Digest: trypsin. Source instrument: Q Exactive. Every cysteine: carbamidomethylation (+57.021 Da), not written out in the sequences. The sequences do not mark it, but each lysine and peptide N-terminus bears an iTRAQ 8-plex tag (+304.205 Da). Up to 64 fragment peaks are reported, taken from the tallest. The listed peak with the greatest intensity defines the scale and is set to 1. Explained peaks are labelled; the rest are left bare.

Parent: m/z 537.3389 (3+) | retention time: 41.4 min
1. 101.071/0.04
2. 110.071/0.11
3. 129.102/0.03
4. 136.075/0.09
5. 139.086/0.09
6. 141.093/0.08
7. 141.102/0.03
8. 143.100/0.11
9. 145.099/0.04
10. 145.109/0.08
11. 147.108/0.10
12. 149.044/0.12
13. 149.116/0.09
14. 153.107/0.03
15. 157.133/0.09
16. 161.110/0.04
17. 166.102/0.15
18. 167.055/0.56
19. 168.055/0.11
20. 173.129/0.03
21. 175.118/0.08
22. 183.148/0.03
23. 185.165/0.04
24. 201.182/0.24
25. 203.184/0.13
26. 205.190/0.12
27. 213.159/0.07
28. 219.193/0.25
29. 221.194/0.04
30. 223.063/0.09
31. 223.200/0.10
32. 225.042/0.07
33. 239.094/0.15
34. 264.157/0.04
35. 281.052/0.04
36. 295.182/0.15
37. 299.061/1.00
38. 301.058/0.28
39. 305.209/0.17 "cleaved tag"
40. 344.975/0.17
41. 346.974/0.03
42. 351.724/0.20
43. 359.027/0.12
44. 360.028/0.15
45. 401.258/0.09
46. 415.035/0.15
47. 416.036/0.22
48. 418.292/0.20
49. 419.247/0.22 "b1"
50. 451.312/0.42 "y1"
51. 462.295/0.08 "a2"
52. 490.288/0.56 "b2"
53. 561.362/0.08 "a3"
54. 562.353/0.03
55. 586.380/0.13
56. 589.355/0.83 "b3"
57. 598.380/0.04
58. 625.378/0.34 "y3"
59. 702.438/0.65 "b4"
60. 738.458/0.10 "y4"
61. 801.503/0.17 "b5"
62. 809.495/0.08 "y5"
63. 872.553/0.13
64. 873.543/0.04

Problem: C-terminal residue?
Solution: The residue is lysine (K).

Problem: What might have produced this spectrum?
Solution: NAVIVALSSK (almost certain, 99%)

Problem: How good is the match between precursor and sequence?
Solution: Error in ppm: -4.7 (calculated m/z 537.3414).